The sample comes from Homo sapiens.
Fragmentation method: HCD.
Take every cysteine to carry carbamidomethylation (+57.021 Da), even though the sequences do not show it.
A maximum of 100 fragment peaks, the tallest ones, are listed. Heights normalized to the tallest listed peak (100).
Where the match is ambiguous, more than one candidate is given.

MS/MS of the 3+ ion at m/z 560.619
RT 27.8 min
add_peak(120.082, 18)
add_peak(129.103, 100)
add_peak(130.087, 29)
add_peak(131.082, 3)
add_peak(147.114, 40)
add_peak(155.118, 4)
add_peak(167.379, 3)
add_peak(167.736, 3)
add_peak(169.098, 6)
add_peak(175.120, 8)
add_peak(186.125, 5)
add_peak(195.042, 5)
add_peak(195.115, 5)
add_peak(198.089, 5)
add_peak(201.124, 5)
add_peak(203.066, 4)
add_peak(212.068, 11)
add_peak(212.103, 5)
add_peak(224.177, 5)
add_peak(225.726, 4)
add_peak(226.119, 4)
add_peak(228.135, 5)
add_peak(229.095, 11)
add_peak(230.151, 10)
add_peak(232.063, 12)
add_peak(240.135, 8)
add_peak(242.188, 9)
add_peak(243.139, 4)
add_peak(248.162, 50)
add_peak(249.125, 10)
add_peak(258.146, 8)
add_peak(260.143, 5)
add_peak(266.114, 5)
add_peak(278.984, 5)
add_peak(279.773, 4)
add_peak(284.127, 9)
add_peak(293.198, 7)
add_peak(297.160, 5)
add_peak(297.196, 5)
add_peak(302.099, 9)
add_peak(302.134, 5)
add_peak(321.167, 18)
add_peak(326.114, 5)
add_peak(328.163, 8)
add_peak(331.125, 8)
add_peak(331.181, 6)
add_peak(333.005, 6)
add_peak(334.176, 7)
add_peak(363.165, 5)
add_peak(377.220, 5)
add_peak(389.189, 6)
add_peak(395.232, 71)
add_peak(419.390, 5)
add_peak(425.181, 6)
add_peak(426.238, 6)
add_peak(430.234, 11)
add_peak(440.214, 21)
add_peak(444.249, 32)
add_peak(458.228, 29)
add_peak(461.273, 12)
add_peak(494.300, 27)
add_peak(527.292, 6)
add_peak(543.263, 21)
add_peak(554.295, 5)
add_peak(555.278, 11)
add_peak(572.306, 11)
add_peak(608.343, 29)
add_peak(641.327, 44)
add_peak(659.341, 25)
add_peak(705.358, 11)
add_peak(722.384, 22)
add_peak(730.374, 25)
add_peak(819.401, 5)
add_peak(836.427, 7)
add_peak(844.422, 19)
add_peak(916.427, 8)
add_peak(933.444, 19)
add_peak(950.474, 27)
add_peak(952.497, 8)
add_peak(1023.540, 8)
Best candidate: KLSDQSANNNNVFTK [secure, 99%]
Explained intensity: 69%
Organism: Homo sapiens
Measured neutral mass: 1678.835 Da
Ion assignments:
F immonium	120.082
y1-H2O	129.103
y1-NH3	130.087
y1	147.114
internal LS	201.124
internal SD	203.066
b2-H2O	224.177
internal NN	229.095
y2-H2O	230.151
b2	242.188
y2	248.162
internal FT	249.125
b6-H2O^2	321.167
internal NNV	328.163
internal SDQ	331.125
y3-H2O	377.220
y3	395.232
b4-H2O	426.238
b4	444.249
y4	494.300
b5-H2O	554.295
b5-NH3	555.278
b5	572.306
y5	608.343
b6-H2O	641.327
b6	659.341
y6-NH3	705.358
y6	722.384
b7	730.374
y7-NH3	819.401
y7	836.427
b8	844.422
y8-NH3	933.444
y8	950.474